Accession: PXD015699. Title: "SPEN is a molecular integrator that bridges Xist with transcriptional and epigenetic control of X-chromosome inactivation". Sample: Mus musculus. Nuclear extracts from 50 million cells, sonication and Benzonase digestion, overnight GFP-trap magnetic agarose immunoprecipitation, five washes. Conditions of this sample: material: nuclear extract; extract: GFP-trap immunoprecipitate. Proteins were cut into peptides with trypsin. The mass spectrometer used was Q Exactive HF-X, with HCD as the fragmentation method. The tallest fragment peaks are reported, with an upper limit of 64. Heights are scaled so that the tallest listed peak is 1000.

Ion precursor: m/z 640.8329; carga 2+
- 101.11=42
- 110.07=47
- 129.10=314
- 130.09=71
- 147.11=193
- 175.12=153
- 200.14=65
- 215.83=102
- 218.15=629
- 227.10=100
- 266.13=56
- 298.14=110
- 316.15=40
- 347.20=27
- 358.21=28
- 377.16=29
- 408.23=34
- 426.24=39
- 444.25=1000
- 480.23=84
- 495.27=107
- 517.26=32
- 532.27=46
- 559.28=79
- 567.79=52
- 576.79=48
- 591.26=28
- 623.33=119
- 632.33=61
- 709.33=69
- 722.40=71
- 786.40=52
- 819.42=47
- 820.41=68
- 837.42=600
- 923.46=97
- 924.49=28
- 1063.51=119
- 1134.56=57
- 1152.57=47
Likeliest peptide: KTQHQVDPEAK - 99%
Chemical formula: C54H89N17O19 | Theoretical neutral mass: 1279.6521 Da | Precursor error: -0.6 ppm | Share of listed intensity explained: 90% | Bonds covered: 9 of 10 | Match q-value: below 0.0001 | Organism: Mus musculus | Neutral mass: 1279.651 Da
Matched peaks:
147.11: y1
218.15: y2
347.20: y3
444.25: y4
559.28: y5
786.40: y7
923.46: y8
1152.57: y10
576.79: y10^2
358.21: b3
495.27: b4
623.33: b5
722.40: b6
837.42: b7
1063.51: b9
532.27: b9^2
1134.56: b10
567.79: b10^2
129.10: y1-H2O
130.09: y1-NH3
200.14: y2-H2O
426.24: y4-H2O
517.26: y9-H2O^2
819.42: b7-H2O
820.41: b7-NH3
101.11: a1
632.33: precursor-NH3^2
227.10: int PE
266.13: int QH
298.14: int PEA
480.23: int HQVD
110.07: Imm-H